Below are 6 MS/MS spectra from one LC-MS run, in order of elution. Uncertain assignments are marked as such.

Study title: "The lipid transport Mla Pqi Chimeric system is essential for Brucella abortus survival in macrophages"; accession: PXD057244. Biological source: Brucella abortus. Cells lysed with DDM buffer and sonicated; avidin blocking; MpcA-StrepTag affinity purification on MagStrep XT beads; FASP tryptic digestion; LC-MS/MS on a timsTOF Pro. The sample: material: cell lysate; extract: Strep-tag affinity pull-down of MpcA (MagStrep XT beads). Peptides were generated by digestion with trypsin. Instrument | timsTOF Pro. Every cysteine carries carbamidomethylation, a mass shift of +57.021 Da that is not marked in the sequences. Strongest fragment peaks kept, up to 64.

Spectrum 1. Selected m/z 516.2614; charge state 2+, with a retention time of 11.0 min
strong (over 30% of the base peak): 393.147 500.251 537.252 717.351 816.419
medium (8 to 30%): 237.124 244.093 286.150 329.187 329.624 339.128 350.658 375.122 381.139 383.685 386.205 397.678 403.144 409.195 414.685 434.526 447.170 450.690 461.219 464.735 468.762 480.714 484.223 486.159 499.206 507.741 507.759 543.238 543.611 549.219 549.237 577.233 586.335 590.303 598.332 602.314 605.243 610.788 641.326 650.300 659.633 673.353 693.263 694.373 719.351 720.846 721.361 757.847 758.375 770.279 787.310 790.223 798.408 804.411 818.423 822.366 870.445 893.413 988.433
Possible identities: no peptide assigned

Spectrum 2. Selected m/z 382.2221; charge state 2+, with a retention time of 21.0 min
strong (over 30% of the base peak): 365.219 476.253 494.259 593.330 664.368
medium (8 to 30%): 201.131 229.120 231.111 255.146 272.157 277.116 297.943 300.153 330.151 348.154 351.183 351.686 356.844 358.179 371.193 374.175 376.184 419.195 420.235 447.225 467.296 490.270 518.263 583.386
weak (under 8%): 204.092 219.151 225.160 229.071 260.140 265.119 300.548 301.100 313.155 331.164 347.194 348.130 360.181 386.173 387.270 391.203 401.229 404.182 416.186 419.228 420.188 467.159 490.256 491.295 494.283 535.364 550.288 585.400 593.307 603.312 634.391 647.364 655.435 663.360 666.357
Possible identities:
- VAVEFAK 75%
- something unlisted 25%
Fragment matches:
ion	m/z
y3	365.22
y4	494.26
y5	593.33
y6	664.37
y4-H2O	476.25
VE internal	229.12
EF internal	277.12
AVE internal	300.15
EFA internal	348.15
VEF-H2O internal	358.18
VEF internal	376.18
AVEF internal	447.23

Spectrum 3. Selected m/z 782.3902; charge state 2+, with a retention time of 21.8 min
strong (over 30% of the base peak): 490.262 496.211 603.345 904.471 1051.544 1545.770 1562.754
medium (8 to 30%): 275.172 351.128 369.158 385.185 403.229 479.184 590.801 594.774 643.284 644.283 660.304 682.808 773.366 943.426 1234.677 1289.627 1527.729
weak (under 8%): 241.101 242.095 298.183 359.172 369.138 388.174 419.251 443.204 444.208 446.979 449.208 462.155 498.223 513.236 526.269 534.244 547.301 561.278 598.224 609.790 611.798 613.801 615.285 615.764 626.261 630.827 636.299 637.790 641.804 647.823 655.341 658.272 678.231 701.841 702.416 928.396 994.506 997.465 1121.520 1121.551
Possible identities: no peptide assigned

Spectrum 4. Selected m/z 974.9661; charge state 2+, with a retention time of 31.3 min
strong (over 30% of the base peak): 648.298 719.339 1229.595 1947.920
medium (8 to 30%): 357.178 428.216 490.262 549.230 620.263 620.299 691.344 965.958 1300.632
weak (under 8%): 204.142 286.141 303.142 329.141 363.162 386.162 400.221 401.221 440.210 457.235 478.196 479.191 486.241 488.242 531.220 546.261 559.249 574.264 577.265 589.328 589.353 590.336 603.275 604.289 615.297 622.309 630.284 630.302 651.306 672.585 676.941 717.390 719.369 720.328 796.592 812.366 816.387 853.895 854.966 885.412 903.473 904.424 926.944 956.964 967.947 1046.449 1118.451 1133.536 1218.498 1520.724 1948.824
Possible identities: not identified
Several fragments fit a peptide of similar m/z: AAVDAGYAPNDWQVGQTGK/2 at m/z 974.46, with b4 357.18, b5 428.22, y5 490.26, y6 589.33, b7 648.30, y7 717.39, b8 719.34, b9 816.39, y8 903.47, y11 1229.60, y12 1300.63

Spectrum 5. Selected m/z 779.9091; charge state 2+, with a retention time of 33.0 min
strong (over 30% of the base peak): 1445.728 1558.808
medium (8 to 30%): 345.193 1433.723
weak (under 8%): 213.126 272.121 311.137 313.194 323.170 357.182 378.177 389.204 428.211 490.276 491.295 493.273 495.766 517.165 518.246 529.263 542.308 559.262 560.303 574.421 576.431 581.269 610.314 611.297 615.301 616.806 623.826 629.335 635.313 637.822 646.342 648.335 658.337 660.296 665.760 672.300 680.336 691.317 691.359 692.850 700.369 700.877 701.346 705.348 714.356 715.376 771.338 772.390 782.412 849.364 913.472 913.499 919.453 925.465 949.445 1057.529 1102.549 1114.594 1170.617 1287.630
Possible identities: unidentified

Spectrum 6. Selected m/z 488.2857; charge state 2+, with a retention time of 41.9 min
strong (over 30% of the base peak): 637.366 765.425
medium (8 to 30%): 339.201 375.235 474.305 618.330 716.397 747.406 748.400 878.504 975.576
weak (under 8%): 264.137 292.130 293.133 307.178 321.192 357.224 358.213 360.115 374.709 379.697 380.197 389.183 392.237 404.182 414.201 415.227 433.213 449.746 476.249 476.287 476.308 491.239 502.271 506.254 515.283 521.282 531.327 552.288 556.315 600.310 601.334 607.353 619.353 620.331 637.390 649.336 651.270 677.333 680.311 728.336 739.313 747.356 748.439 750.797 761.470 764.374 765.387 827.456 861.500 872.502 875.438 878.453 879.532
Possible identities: no confident match